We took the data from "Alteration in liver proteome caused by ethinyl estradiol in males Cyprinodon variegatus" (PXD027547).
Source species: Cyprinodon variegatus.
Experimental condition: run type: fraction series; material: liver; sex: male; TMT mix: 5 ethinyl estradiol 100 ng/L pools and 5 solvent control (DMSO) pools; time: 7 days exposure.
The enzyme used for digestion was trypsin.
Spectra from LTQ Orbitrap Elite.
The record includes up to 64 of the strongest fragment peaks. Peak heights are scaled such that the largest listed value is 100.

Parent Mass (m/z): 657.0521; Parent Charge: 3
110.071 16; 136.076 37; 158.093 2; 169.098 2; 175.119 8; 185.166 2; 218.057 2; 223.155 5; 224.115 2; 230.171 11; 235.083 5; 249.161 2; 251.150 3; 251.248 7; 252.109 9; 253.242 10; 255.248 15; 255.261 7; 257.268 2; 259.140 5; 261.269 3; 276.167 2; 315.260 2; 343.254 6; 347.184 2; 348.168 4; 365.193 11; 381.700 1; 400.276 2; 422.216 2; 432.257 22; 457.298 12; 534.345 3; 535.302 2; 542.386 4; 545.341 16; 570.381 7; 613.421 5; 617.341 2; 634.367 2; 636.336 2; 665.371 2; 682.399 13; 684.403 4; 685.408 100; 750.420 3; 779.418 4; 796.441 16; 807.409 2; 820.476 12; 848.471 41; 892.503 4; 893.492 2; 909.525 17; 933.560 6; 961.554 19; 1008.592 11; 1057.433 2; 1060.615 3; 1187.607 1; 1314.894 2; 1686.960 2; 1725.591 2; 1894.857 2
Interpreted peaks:
175.12	y1
276.17	y2
432.26	y4
545.34	y5
682.40	y6
796.44	y7
909.53	y8
1008.59	y9
343.25	b1
400.28	b2
457.30	b3
570.38	b4
685.41	b5
848.47	b6
961.55	b7
1060.62	b8
158.09	y1-NH3
259.14	y2-NH3
665.37	y6-NH3
779.42	y7-NH3
892.50	y8-NH3
634.37	y11-NH3^2
315.26	a1
542.39	a4
820.48	a6
933.56	a7
223.16	internal HI-CO
224.12	internal NH-CO
251.15	internal HI
252.11	internal NH
365.19	internal LNH
422.22	internal NHIG
110.07	imm(H)
136.08	imm(Y)
230.17	cleaved tag
Sequences that fit: {"(tmt)-LGGLDYLVLNHIGVTR": "99%"}
Mods: a TMT 6/10/11-plex tag on the N-terminus
Bonds covered: 14 of 15
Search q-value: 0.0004
From protein: Hydroxysteroid (11-beta) dehydrogenase 1-like a (A0A3Q2EB19)
Residues whose order the peaks leave open: G13-V14